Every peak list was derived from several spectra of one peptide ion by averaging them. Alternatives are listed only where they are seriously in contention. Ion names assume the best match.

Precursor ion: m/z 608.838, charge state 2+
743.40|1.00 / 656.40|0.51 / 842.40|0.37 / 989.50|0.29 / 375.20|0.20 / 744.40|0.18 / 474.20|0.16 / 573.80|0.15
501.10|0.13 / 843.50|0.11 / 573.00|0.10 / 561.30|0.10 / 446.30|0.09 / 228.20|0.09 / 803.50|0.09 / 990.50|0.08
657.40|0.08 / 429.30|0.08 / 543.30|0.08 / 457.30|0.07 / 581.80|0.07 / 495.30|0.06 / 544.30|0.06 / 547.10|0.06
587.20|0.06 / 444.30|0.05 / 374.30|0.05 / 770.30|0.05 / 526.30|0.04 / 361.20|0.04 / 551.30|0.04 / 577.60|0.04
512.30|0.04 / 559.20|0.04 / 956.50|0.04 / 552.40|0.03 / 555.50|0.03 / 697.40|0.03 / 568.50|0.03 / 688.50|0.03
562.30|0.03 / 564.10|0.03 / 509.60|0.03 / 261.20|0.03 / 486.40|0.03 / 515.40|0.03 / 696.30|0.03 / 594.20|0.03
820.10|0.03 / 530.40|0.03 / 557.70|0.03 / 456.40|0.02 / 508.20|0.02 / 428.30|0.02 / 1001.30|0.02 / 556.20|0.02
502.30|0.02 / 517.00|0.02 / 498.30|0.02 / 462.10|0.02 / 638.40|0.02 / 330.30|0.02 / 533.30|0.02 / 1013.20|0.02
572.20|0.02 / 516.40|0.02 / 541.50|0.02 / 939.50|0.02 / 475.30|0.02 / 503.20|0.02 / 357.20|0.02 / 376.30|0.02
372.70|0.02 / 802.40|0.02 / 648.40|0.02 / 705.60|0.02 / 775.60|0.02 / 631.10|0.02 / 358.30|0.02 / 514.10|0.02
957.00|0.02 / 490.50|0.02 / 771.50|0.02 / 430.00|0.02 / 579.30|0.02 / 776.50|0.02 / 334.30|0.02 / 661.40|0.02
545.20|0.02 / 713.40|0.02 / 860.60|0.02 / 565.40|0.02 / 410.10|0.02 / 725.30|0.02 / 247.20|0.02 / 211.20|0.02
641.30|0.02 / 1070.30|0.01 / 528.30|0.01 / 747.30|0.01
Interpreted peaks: b2 (228.20), y3 (261.20), y4 (374.30), b3 (375.20), b3 iso1 (376.30), a4 (446.30), b4-NH3 (457.30), b4 (474.20), b4 iso1 (475.30), y10²⁺ (495.30), y5 (502.30), a5 (533.30), b5-H2O (543.30), b5 (561.30), b5 iso1 (562.30), y7-H2O (638.40), y7 (656.40), y7 iso1 (657.40), b7-H2O (697.40), y8 (743.40), y8 iso1 (744.40), y9 (842.40), b9-NH3 (939.50), b9 (956.50), y10 (989.50), y10 iso1 (990.50)
Interpretation: LNFVSPGQIGGK
Chance of being right: 0.99
Alternative assignments: none in contention
Modifications: none; Formula: C55H89N15O16; Explained intensity: 60%; Bond coverage: 7 of 11; Source protein: FACT complex subunit spt16 (spt16, O94267); Protein positions: 581-592; Species: Schizosaccharomyces pombe; Residues whose order the peaks leave open: L1-N2, P6-G7, G10-K12

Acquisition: Material from Schizosaccharomyces pombe was analysed. MS2 fragmentation method: CID. MS2 resolution: low (0.5 m/z tolerance).